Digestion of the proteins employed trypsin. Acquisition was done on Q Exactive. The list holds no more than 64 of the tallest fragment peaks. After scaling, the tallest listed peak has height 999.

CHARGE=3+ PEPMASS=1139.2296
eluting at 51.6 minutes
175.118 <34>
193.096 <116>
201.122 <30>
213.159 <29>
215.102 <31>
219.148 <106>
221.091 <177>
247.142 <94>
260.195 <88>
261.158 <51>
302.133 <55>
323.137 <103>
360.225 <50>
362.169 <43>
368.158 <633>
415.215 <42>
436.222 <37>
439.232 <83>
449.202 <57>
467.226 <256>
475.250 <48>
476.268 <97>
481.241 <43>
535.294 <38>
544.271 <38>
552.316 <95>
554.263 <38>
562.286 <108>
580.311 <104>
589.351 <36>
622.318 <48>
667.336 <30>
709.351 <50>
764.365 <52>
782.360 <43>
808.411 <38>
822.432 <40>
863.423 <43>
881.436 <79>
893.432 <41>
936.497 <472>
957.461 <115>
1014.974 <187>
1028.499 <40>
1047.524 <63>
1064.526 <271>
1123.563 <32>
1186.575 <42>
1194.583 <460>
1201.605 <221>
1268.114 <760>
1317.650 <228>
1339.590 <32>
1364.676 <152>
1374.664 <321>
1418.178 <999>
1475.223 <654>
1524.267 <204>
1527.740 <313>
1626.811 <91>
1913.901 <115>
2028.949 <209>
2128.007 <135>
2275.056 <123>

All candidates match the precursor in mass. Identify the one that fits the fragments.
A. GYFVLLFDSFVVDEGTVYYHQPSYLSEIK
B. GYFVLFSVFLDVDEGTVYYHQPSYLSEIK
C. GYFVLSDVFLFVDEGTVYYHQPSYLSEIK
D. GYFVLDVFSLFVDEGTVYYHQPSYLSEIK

Answer: C

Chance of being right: 99%
Marked peaks:
ion	m/z
y(21)²⁺	1268.114
y(25)²⁺	1475.223
b(3)	368.158
y(8)	936.497
y(20)²⁺	1194.583
y(12)	1527.740
b(4)	467.226
y(22)²⁺	1317.650
y(10)	1201.605
y(17)	2028.949
y(17)²⁺	1014.974
b(2)	221.091
y(11)	1364.676
y(18)	2128.007
y(19)	2275.056
a(2)	193.096
y(16)	1913.901
y(16)²⁺	957.461
internal-FV-CO	219.148
b(5)	580.311
y(4)	476.268
a(5)	552.316
internal-FV	247.142
y(13)	1626.811
y(2)	260.195
a(4)	439.232
b(8)	881.436
y(9)-NH3	1047.524
internal-SDVF	449.202
internal-SDV	302.133
y(12)²⁺	764.365
internal-FL	261.158
internal-FVL	360.225
internal-DVFL	475.250
internal-DVF	362.169
b(7)	782.360
b(8)-H2O	863.423
internal-VLSD	415.215
b(9)	1028.499
y(5)	589.351
b(10)-H2O	1123.563
internal-DV	215.102
b(6)	667.336
internal-LS	201.122
internal-VL	213.159